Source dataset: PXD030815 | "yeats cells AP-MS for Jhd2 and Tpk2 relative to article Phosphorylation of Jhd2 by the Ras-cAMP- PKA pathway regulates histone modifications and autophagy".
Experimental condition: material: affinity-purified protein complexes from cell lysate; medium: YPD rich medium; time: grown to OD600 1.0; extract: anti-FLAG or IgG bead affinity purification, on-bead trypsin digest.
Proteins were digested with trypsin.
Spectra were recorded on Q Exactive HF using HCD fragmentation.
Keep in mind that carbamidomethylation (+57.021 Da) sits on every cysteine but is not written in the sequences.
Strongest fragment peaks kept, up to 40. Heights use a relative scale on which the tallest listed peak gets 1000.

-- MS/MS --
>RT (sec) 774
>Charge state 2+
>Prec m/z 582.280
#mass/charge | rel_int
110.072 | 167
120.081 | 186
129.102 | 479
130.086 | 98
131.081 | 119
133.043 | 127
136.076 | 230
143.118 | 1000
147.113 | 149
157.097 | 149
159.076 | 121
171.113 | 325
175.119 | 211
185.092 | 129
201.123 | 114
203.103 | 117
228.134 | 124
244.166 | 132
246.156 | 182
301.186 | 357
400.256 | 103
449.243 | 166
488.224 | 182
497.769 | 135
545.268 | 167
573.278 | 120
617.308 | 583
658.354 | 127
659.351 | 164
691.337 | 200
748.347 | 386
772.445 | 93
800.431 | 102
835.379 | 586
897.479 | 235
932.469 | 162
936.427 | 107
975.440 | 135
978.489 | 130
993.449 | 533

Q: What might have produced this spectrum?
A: GLGTSMGCVGPK (confidence 99%)

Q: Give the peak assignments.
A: y(1) 147.113, y(2) 244.166, y(3) 301.186, y(4) 400.256, y(6) 617.308, y(7) 748.347, y(8) 835.379, y(9) 936.427, y(10) 993.449, b(2) 171.113, b(3) 228.134, y(1)-H2O 129.102, y(1)-NH3 130.086, y(10)-H2O 975.440, y(10)-H2O^2 488.224, a(2) 143.118, precursor-H2O^2 573.278, internal-GT-CO 131.081, internal-VG 157.097, internal-GT 159.076, immonium C(cam) 133.043

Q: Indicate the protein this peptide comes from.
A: UTP--glucose-1-phosphate uridylyltransferase (UGP1, P32861), residues 112 to 123.

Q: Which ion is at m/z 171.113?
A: The ion observed at m/z 171.113 is b(2). It represents the first 2 residues (GL), charge 1+.

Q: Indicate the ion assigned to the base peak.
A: Assignment for m/z 143.118: a(2), i.e. the first 2 residues (GL), charge 1+, minus CO.

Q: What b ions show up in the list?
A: b2 and b3.